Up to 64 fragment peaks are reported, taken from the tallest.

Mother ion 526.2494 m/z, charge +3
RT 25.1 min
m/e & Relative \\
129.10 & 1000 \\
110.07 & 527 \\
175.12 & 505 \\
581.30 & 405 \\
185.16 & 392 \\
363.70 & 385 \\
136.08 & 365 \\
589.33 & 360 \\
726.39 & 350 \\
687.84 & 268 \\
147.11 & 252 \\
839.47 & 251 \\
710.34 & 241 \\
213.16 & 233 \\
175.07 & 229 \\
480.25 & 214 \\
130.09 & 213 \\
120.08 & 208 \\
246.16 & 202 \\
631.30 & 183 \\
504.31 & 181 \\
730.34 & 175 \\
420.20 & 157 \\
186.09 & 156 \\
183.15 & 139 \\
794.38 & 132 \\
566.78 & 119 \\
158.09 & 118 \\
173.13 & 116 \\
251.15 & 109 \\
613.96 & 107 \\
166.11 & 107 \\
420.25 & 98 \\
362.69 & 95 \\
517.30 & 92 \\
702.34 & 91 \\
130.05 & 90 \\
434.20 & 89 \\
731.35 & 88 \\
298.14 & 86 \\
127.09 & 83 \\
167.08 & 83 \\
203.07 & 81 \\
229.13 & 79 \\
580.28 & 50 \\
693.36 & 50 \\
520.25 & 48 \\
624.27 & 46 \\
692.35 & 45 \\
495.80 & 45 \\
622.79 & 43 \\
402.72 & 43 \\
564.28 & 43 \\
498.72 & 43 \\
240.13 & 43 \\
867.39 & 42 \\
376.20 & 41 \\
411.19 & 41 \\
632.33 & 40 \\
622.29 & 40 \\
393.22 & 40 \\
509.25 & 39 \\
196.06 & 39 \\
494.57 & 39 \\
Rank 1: DSLEREHETSFAR
Assignment confidence: secure
Modified residues: none
Calculated mass: 1575.7277 Da
Precursor mass error: -0.9 ppm
Share of listed intensity explained: 42%
Protein's organism: Dreissena polymorpha
Neutral mass: 1575.726 Da
Stretches of unproven order: R5-E6
Fragment matches: 175.12 [y1+] | 246.16 [y2+] | 393.22 [y3+] | 480.25 [y4+] | 581.30 [y5+] | 710.34 [y6+] | 566.78 [y9++] | 631.30 [y10++] | 687.84 [y11++] | 731.35 [y12++] | 203.07 [b2+] | 730.34 [b6+] | 867.39 [b7+] | 434.20 [b7++] | 498.72 [b8++] | 158.09 [y1-NH3+] | 229.13 [y2-NH3+] | 376.20 [y3-NH3+] | 564.28 [y5-NH3+] | 692.35 [y6-H2O+] | 622.29 [y10-H2O++] | 622.79 [y10-NH3++] | 298.14 [b3-H2O+] | 175.07 [a2+] | 702.34 [a6+] | 520.25 [p-H2O+++] | 110.07 [immonium H] | 120.08 [immonium F]

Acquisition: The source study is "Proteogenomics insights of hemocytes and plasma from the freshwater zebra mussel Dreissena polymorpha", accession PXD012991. The sample was sourced from Dreissena polymorpha. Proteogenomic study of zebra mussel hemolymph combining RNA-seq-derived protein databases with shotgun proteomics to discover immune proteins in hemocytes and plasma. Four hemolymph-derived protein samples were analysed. Proteins were proteolysed with trypsin. The data come from Q Exactive.